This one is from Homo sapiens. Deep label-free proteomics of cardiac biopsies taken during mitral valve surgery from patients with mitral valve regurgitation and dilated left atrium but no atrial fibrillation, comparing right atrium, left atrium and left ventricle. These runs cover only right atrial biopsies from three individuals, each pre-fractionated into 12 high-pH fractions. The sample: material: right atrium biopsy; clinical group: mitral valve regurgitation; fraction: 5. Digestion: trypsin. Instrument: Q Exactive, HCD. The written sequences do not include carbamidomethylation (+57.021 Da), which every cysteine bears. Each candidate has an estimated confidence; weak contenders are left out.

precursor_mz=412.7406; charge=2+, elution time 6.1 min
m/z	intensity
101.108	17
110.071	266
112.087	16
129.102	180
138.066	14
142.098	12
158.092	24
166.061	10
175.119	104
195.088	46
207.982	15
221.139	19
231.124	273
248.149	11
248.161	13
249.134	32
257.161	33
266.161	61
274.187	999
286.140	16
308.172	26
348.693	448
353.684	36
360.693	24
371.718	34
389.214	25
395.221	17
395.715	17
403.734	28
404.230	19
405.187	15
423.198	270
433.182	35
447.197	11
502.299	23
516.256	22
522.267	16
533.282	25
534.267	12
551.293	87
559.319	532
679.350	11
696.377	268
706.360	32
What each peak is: {"175.119": "y1", "274.187": "y2", "389.214": "y3", "502.299": "y4", "559.319": "y5", "696.377": "y6", "348.693": "y6^2", "266.161": "b2", "551.293": "b5", "158.092": "y1-17", "257.161": "y2-17", "679.350": "y6-17", "248.149": "b2-18", "249.134": "b2-17", "533.282": "b5-18", "534.267": "b5-17", "101.108": "a1", "403.734": "parent-18^2", "404.230": "parent-17^2", "195.088": "internal-HG", "286.140": "internal-GID", "308.172": "internal-HGI", "423.198": "internal-HGID", "110.071": "H immonium", "112.087": "R-17 immonium"}
Interpretation: KHGIDVR
Assignment confidence: confident
Molecular formula: C35H61N13O10
Calculated monoisotopic mass: 823.4664 Da
Precursor mass error: +0.3 ppm
Backbone bonds with an ion: 6 of 6
Protein: Mth938 domain-containing protein (AAMDC, Q9H7C9)
Residues: 87-93
Species: Homo sapiens
Residues the ladder does not order: none